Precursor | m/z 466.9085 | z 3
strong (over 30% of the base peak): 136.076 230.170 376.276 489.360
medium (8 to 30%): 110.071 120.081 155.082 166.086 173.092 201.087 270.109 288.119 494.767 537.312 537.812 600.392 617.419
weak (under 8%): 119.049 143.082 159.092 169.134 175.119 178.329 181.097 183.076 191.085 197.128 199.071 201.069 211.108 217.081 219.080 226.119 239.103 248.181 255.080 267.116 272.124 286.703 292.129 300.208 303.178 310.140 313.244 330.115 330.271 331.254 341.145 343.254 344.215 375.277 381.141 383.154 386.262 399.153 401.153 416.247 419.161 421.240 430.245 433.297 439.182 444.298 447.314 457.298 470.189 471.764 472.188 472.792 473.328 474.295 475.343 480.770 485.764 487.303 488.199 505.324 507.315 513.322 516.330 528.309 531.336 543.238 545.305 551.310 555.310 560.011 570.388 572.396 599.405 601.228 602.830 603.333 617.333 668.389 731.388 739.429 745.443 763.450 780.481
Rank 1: AEAESMYQIK[+229.1629]
Assignment confidence: 99%
Chemical formula: C58[13C]4H100N13[15N]O20S
Theoretical neutral mass: 1397.7064 Da
Precursor error: -1.9 ppm
Intensity explained: 57%
Bonds covered: 7 of 9
Precursor neutral mass: 1397.704 Da
Residues whose order the peaks leave open: A1-E2, E4-S5
Fragment assignments: [(376.276, "y1"), (489.360, "y2"), (617.419, "y3"), (780.481, "y4"), (201.087, "b2"), (272.124, "b3"), (488.199, "b5"), (599.405, "y3-H2O"), (600.392, "y3-NH3"), (763.450, "y4-NH3"), (183.076, "b2-H2O"), (383.154, "b4-H2O"), (470.189, "b5-H2O"), (601.228, "b6-H2O"), (173.092, "a2"), (191.085, "int. SM-CO"), (199.071, "int. ES-H2O"), (201.069, "int. SM-H2O"), (217.081, "int. ES"), (219.080, "int. SM"), (270.109, "int. AES-H2O"), (288.119, "int. AES"), (292.129, "int. YQ"), (419.161, "int. AESM"), (136.076, "imm. Y"), (230.170, "tag ion")]

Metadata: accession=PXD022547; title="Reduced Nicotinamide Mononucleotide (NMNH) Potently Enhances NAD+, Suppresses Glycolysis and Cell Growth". Source species: Homo sapiens. The study tests whether reduced nicotinamide mononucleotide (NMNH) raises NAD+ and NADH more strongly than NMN and how it affects glycolysis, the TCA cycle and cell growth. Proteomics of human cultured cells treated with NMNH or control used TMT sixplex labelling, so each run holds a mix of conditions, apparently split into HPLC fractions. Experimental condition: material: cultured cells. Digest: trypsin. The fragmentation method was HCD, and the measurements were made on Orbitrap Fusion Lumos.